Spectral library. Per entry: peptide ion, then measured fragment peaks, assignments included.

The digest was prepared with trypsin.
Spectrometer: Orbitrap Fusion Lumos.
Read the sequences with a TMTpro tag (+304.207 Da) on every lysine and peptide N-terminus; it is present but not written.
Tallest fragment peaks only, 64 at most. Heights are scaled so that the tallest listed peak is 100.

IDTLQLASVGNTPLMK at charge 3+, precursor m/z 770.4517
peak 175.12 I=46
peak 181.10 I=8
peak 199.11 I=10
peak 211.14 I=7
peak 226.81 I=20
peak 226.83 I=14
peak 227.18 I=4
peak 229.13 I=6
peak 246.16 I=11
peak 273.12 I=5 (int GNT)
peak 284.20 I=4
peak 294.18 I=23 (int TPL-H2O)
peak 312.19 I=42 (int TPL)
peak 328.20 I=8
peak 345.22 I=5
peak 365.23 I=9
peak 374.23 I=16
peak 396.75 I=9 (y4++)
peak 397.28 I=18
peak 398.28 I=20
peak 408.27 I=6
peak 425.28 I=44
peak 426.28 I=57
peak 438.26 I=12
peak 451.32 I=24 (y1)
peak 459.31 I=6
peak 494.80 I=9
peak 496.35 I=6
peak 497.35 I=12
peak 507.34 I=10
peak 524.34 I=16
peak 525.35 I=43
peak 533.33 I=7 (b2)
peak 568.39 I=6
peak 572.39 I=6
peak 578.37 I=7
peak 582.36 I=25 (y2)
peak 596.38 I=22
peak 614.39 I=4
peak 616.36 I=5 (b3-H2O)
peak 634.37 I=28 (b3)
peak 672.34 I=3
peak 673.44 I=3
peak 695.45 I=11 (y3)
peak 708.46 I=10
peak 726.47 I=59
peak 728.47 I=9
peak 747.46 I=25 (b4)
peak 752.48 I=81
peak 753.47 I=100
peak 792.50 I=42 (y4)
peak 800.40 I=3
peak 857.49 I=3
peak 875.51 I=46 (b5)
peak 955.49 I=2
peak 988.59 I=10 (b6)
peak 1047.59 I=3 (y7-NH3)
peak 1059.64 I=9 (b7)
peak 1064.61 I=3 (y7)
peak 1077.61 I=2
peak 1128.65 I=8 (b8-H2O)
peak 1146.67 I=7 (b8)
peak 1227.72 I=2 (b9-H2O)
peak 1303.75 I=3 (y10-H2O)
Estimated probability: 99%

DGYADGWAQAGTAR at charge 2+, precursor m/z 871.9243
peak 175.12 I=8 (y1)
peak 200.10 I=2 (int AQ)
peak 202.90 I=2
peak 226.82 I=28
peak 226.83 I=9
peak 230.17 I=4
peak 233.18 I=3
peak 279.65 I=2
peak 295.28 I=3
peak 305.21 I=4 (cleaved tag)
peak 323.22 I=5
peak 404.22 I=4 (y4)
peak 420.24 I=33 (b1)
peak 451.32 I=4
peak 475.26 I=7 (y5)
peak 477.26 I=7 (b2)
peak 521.25 I=3
peak 535.24 I=3
peak 603.32 I=4 (y6)
peak 612.33 I=6 (a3)
peak 640.33 I=12 (b3)
peak 668.83 I=4
peak 674.36 I=4 (y7)
peak 711.36 I=4 (b4)
peak 745.37 I=5
peak 751.34 I=4
peak 785.84 I=3
peak 826.39 I=29 (b5)
peak 849.91 I=5
peak 862.92 I=14 (parent-H2O++)
peak 866.13 I=3
peak 883.41 I=9 (b6)
peak 917.46 I=100 (y9)
peak 1032.48 I=9 (y10)
peak 1041.50 I=7 (a7)
peak 1069.49 I=7 (b7)
peak 1103.52 I=10 (y11)
peak 1140.53 I=10 (b8)
peak 1266.58 I=4 (y12)
peak 1268.59 I=5 (b9)
peak 1279.58 I=4
peak 1285.02 I=3
peak 1323.61 I=64 (y13)
peak 1420.61 I=9
peak 1438.63 I=6
peak 1510.66 I=6
peak 1513.68 I=5
peak 1564.66 I=13
peak 1581.70 I=85
peak 1585.71 I=28
peak 1587.72 I=39
peak 1609.69 I=6
peak 1616.73 I=4
peak 1672.55 I=3
Estimated probability: 99%

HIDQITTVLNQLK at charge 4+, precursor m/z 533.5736
peak 149.04 I=5
peak 167.06 I=7
peak 221.08 I=12
peak 225.04 I=17
peak 226.08 I=4
peak 226.82 I=13
peak 226.83 I=6
peak 228.13 I=4 (int LN)
peak 239.09 I=34
peak 243.11 I=4 (int NQ)
peak 295.10 I=5
peak 299.06 I=17
peak 305.21 I=6 (cleaved tag)
peak 335.70 I=16 (b3++)
peak 337.73 I=6
peak 344.21 I=6
peak 365.87 I=4
peak 369.12 I=5
peak 385.73 I=11
peak 386.24 I=5
peak 399.22 I=9
peak 399.72 I=100 (b4++)
peak 442.27 I=39 (b1)
peak 451.32 I=90 (y1)
peak 456.27 I=50 (b5++)
peak 476.71 I=8
peak 497.79 I=34 (b6-H2O++)
peak 506.79 I=12 (b6++)
peak 539.30 I=82
peak 548.31 I=56 (b7-H2O++)
peak 557.31 I=12 (b7++)
peak 564.40 I=30 (y2)
peak 597.84 I=13 (b8-H2O++)
peak 606.85 I=2 (b8++)
peak 646.41 I=5
peak 663.39 I=2 (b9++)
peak 670.38 I=14 (b3)
peak 675.44 I=6 (y3-NH3)
peak 678.35 I=1
peak 692.46 I=3 (y3)
peak 718.84 I=5
peak 719.34 I=8
peak 721.35 I=2
peak 721.85 I=4
peak 722.35 I=5
peak 788.92 I=2
peak 798.44 I=14 (b4)
peak 800.44 I=2
peak 806.50 I=2 (y4)
peak 881.48 I=1
peak 883.53 I=1 (a5)
peak 911.52 I=8 (b5)
peak 930.43 I=2
peak 1012.57 I=1 (b6)
peak 1095.62 I=2 (b7-H2O)
peak 1155.74 I=1
peak 1163.49 I=1
peak 1546.16 I=1
peak 1583.80 I=1
peak 1745.73 I=1
peak 2024.01 I=1
Estimated probability: 99%